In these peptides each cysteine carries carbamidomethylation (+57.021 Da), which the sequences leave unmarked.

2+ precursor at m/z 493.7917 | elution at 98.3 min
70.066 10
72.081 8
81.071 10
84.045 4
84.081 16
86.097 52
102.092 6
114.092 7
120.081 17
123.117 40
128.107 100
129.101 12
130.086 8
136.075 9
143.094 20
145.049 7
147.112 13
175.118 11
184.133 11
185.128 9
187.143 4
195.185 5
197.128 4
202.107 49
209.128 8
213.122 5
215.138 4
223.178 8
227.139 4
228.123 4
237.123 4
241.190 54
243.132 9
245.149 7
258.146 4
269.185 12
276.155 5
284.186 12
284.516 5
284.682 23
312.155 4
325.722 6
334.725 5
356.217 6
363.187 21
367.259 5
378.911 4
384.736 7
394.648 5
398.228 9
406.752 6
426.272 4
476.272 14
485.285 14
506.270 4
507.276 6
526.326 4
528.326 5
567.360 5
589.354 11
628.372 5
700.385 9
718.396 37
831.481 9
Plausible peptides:
* [Acetyl]-LIEILSEK	85%
Chemical formula: C45H79N9O15
Explained intensity: 51%
Cleavages seen: 7 of 7
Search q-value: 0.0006
Precursor neutral mass: 985.569 Da
Order not fixed by the main ion series: none
Marked peaks:
70.066 10 n/a
72.081 8 n/a
81.071 10 n/a
84.045 4 imm(E-H2O)
84.081 16 imm(K-NH3)
86.097 52 imm(L/I)
102.092 6 n/a
114.092 7 n/a
120.081 17 n/a
123.117 40 n/a
128.107 100 a1
129.101 12 y1-H2O
130.086 8 y1-NH3
136.075 9 n/a
143.094 20 n/a
145.049 7 n/a
147.112 13 y1
175.118 11 n/a
184.133 11 n/a
185.128 9 n/a
187.143 4 n/a
195.185 5 n/a
197.128 4 n/a
202.107 49 n/a
209.128 8 n/a
213.122 5 n/a
215.138 4 internal IE-CO
223.178 8 n/a
227.139 4 n/a
228.123 4 n/a
237.123 4 n/a
241.190 54 a2
243.132 9 internal IE
245.149 7 n/a
258.146 4 y2-H2O
269.185 12 b2
276.155 5 y2
284.186 12 n/a
284.516 5 n/a
284.682 23 n/a
312.155 4 n/a
325.722 6 n/a
334.725 5 n/a
356.217 6 internal IEI
363.187 21 y3
367.259 5 n/a
378.911 4 n/a
384.736 7 n/a
394.648 5 n/a
398.228 9 b3
406.752 6 n/a
426.272 4 n/a
476.272 14 y4
485.285 14 n/a
506.270 4 n/a
507.276 6 n/a
526.326 4 n/a
528.326 5 n/a
567.360 5 n/a
589.354 11 y5
628.372 5 n/a
700.385 9 y6-H2O
718.396 37 y6
831.481 9 y7

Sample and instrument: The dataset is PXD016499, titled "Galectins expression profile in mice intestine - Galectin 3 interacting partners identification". Organism(s): Mus musculus. Conditions of this sample: strain: C57BL/6; material: jejunum enterocytes. Enzymatic digestion was performed using trypsin. Tandem mass spectra were obtained by HCD.